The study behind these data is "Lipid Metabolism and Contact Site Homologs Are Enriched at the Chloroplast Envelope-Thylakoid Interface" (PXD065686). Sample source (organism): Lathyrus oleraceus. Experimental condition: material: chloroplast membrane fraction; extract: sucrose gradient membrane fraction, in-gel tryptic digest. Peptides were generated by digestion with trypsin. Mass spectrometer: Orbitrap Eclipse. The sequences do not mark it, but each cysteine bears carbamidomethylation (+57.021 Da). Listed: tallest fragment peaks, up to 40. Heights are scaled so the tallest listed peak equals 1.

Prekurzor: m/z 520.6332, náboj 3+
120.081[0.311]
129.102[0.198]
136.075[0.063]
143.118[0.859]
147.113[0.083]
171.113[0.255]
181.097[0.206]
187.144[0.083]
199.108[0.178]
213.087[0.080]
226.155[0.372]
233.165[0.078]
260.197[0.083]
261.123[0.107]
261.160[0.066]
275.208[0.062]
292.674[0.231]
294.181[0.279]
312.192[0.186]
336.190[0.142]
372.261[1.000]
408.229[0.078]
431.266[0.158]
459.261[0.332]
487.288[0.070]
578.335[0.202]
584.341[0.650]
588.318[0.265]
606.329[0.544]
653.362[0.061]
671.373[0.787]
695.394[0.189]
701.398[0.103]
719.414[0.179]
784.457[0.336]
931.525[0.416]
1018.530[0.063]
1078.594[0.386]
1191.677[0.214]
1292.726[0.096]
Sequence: GLPTLFFISPDPKK (confidence 99%)
Molecular formula: C76H118N16O19
Protein: Thioredoxin domain-containing protein (KIW84_056158, A0A9D4WYK3)
Location: 135-148
Stretches of unproven order: G1-L2
Fragment ions:
120.081[0.311] [F immonium]
129.102[0.198] [y1-H2O]
136.075[0.063] [none]
143.118[0.859] [a2]
147.113[0.083] [y1]
171.113[0.255] [b2]
181.097[0.206] [PT-H2O internal]
187.144[0.083] [none]
199.108[0.178] [PT internal]
213.087[0.080] [PD internal]
226.155[0.372] [PK internal]
233.165[0.078] [LF-CO internal]
260.197[0.083] [none]
261.123[0.107] [none]
261.160[0.066] [LF internal]
275.208[0.062] [y2]
292.674[0.231] [y5 2+]
294.181[0.279] [LPT-H2O internal]
312.192[0.186] [LPT internal]
336.190[0.142] [y6 2+]
372.261[1.000] [y3]
408.229[0.078] [LFF internal]
431.266[0.158] [none]
459.261[0.332] [PTLF internal]
487.288[0.070] [y4]
578.335[0.202] [none]
584.341[0.650] [y5]
588.318[0.265] [none]
606.329[0.544] [PTLFF internal]
653.362[0.061] [y6-H2O]
671.373[0.787] [y6]
695.394[0.189] [y12 2+]
701.398[0.103] [none]
719.414[0.179] [PTLFFI internal]
784.457[0.336] [y7]
931.525[0.416] [y8]
1018.530[0.063] [none]
1078.594[0.386] [y9]
1191.677[0.214] [y10]
1292.726[0.096] [y11]